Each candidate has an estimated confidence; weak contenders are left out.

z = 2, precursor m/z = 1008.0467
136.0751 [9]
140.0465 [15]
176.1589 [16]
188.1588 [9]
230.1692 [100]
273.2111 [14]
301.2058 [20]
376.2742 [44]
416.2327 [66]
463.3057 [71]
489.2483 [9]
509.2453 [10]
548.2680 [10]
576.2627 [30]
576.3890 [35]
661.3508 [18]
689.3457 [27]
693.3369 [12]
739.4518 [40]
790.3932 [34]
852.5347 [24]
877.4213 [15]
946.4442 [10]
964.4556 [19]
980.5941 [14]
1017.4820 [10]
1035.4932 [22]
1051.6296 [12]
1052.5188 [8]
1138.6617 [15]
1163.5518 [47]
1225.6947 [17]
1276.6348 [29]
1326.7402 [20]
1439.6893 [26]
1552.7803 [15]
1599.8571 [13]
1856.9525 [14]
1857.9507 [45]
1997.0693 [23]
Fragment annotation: tag ion 230.1692; y2 463.3057; b2 416.2327; b9 1163.5518; y1 376.2742; y4 739.4518; y3 576.3890; b5 790.3932; b3 576.2627; b10 1276.6348; b4 689.3457; b11 1439.6893; y5 852.5347; b8 1035.4932; b1 301.2058; y10 1326.7402; b7 964.4556; a4 661.3508; y9 1225.6947; b12 1552.7803; y8 1138.6617; b6 877.4213; a1 273.2111; y6 980.5941; y12 1599.8571; y7 1051.6296; b8-H2O 1017.4820; b7-H2O 946.4442; a3 548.2680; imm Y 136.0751
First choice: (tmt)-ADC(cam)LTSSAQLYISK(tmt)
Estimated confidence: 99%
Next best: none found
Modified residues: a TMT 6/10/11-plex tag on the N-terminus, carbamidomethylation on C3 and a TMT 6/10/11-plex tag on K14
Calculated monoisotopic mass: 2014.0811 Da
Precursor mass error: -1.1 ppm
Intensity explained: 84%
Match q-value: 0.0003
From protein: dCMP deaminase (NEMVEDRAFT_v1g198805, A7RLD8)
Protein positions: 364-377
Species: Nematostella vectensis
Observed mass: 2014.079 Da
Order not fixed by the main ion series: none

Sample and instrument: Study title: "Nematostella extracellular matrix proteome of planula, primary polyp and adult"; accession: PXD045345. Derived from Nematostella vectensis. Proteins were subjected to digestion with trypsin. Tandem mass spectra were obtained on Q Exactive.